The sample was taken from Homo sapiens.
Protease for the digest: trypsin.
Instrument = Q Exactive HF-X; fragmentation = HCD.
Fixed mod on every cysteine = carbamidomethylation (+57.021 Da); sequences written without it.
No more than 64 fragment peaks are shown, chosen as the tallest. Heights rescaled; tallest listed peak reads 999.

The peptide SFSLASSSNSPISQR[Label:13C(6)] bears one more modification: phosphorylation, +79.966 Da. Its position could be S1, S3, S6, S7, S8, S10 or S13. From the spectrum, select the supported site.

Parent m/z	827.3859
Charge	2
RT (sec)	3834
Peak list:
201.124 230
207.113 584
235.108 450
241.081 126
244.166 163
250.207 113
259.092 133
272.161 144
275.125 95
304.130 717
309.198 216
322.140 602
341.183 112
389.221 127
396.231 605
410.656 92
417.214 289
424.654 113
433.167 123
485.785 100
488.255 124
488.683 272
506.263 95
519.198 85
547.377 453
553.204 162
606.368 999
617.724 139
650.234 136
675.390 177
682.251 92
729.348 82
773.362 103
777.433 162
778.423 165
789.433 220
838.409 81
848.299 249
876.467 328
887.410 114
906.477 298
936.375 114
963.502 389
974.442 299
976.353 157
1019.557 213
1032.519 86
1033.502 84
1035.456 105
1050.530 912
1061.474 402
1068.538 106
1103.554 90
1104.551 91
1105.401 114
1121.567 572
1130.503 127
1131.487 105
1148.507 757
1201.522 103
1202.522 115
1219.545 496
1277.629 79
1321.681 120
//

S10 accounts for y6 at 773.362 and y7 at 887.410, which S8 cannot do. The modification must be on S10, not on S7, to fit y6 at 773.362, y7 at 887.410 and y8 at 974.442. Compatible with y3 at 396.231 and y5 at 606.368: S10. Not compatible: S13. SFSLASSSNS[Phospho]PISQR[Label:13C(6)], modified at S10.

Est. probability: 99%
Explained peaks: {"y2": 309.198, "y3": 396.231, "y5": 606.368, "y6": 773.362, "y7": 887.410, "y8": 974.442, "y9": 1061.474, "y10": 1148.507, "y11": 1219.545, "b2": 235.108, "b3": 322.140, "b5": 506.263, "y6-H3PO4": 675.390, "y7-H3PO4": 789.433, "y8-H3PO4": 876.467, "y9-H3PO4": 963.502, "y10-H3PO4": 1050.530, "y10-H2O": 1130.503, "y10-NH3": 1131.487, "y11-H3PO4": 1121.567, "y11-H2O": 1201.522, "y11-NH3": 1202.522, "y13-H3PO4": 1321.681, "b3-H2O": 304.130, "b4-H2O": 417.214, "b5-H2O": 488.255, "a2": 207.113, "internal SL": 201.124, "internal SLA": 272.161}